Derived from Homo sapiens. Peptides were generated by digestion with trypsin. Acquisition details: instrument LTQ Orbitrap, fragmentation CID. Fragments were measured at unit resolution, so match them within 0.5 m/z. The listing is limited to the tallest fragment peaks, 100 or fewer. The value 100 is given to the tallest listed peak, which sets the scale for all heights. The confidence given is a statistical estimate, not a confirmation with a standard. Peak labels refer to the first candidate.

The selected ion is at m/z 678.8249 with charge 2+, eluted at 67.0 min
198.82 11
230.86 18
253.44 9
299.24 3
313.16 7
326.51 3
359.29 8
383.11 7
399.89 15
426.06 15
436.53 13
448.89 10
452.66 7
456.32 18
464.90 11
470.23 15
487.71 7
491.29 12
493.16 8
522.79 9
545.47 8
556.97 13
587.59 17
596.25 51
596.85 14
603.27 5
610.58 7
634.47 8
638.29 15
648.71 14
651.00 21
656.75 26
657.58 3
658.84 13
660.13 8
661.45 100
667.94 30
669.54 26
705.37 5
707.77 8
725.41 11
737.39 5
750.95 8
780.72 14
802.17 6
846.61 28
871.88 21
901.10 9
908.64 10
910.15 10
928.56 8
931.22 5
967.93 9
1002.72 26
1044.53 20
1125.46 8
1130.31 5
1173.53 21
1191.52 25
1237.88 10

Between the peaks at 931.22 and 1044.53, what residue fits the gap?
The spacing comes out at 113.31. That corresponds to leucine or isoleucine (L/I), residue mass 113.08.

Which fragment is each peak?
y2 +M[Oxidation]F (313.16), y3 +L (426.06), y11 (1130.31), b5 (456.32), b9 (802.17), b10 +E (931.22), b11 +L (1044.53), b12 +M[Oxidation] (1191.52), b12-H2O (1173.53)

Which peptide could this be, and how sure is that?
IIGATDSSGELM[Oxidation]F (near certain)

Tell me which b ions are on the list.
b5, b9, b10, b11 and b12.

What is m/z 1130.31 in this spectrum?
m/z 1130.31 corresponds to y11, i.e. the last 11 residues (GATDSSGELMF), charge 1+.

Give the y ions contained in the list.
y2, y3 and y11.